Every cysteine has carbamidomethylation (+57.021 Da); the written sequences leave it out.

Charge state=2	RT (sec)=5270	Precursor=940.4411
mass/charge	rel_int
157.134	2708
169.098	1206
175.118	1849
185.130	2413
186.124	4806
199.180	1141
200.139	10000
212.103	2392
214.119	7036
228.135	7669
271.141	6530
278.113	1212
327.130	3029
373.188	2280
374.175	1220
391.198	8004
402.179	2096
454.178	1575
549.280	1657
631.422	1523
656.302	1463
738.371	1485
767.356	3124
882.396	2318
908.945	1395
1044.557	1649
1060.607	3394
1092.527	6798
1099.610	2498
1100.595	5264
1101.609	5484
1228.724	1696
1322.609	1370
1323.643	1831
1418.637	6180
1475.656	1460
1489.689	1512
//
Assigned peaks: 549.280 (y5), 767.356 (y7), 882.396 (y8), 1092.527 (y10), 1418.637 (y13), 1489.689 (y14), 228.135 (b2), 391.198 (b3), 373.188 (b3-H2O), 374.175 (b3-NH3), 656.302 (b6-NH3), 200.139 (a2), 169.098 (internal AP), 212.103 (internal PN), 327.130 (internal PND)
Candidates:
  NLYAPNDPLDSMTATEK - 90%
Formula: C80H126N20O30S
Error: +0.4 ppm
Matched intensity: 49%
Cleavages seen: 7 of 16
From protein: Peptidase (tldD, Q1LPP9)
Measured neutral mass: 1878.868 Da

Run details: Sampled organism(s): Cupriavidus metallidurans CH34. Sample details: medium: Tris-buffered mineral salt medium with sodium gluconate. Cleavage enzyme: trypsin. The instrument was Orbitrap Exploris 480, and the fragmentation method was HCD.